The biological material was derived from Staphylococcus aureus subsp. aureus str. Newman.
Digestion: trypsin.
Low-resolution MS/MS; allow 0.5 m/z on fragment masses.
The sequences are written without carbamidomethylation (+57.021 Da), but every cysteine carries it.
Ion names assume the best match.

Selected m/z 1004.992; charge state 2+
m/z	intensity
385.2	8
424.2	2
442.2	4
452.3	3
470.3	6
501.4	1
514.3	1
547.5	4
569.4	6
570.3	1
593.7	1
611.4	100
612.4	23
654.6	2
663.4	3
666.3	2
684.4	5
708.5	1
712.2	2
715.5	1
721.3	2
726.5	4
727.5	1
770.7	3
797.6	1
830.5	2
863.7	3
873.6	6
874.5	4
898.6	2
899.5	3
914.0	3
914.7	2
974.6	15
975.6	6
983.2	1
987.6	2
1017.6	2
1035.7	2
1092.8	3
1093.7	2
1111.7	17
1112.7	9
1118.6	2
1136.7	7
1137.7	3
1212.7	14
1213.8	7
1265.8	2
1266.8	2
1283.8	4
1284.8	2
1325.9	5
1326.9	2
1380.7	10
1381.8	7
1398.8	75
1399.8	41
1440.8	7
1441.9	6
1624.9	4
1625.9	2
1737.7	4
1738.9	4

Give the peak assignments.
611.4 [y5], 1398.8 [b12], 1399.8 [b12 isotope], 612.4 [y5 isotope], 1111.7 [y9], 974.6 [y8], 1212.7 [y10], 1380.7 [b12-H2O], 1112.7 [y9 isotope], 385.2 [y3], 1213.8 [y10 isotope], 1136.7 [b10], 1440.8 [y12], 975.6 [y8 isotope], 873.6 [y7], 1441.9 [y12 isotope], 569.4 [b5], 470.3 [b4], 684.4 [b6], 1325.9 [y11], 726.5 [y6], 1624.9 [b14], 1283.8 [b11], 547.5 [y9-H2O++], 874.5 [y7 isotope], 452.3 [b4-H2O], 863.7 [y14++], 914.0 [y15++], 663.4 [y11++], 1137.7 [b10 isotope], 770.7 [y13++], 1265.8 [b11-H2O], 1035.7 [b9], 1118.6 [b10-H2O], 898.6 [b8], 1284.8 [b11 isotope], 1326.9 [y11 isotope], 1017.6 [b9-H2O], 1625.9 [b14 isotope], 570.3 [b5 isotope], 727.5 [y6 isotope]

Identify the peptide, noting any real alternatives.
[Gln->pyro-Glu]-QATWVDLTHTFDPEIPR
Match probability: 99%

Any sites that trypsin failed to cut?
No, none.

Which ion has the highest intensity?
m/z 611.4 is due to y5, that is, the last 5 residues (PEIPR), charge 1+.

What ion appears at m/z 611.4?
Peak m/z 611.4 -> y5: the last 5 residues (PEIPR), charge 1+.

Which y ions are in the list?
y3, y5, y6, y7, y8, y9, y10, y11, y12, y13, y14 and y15.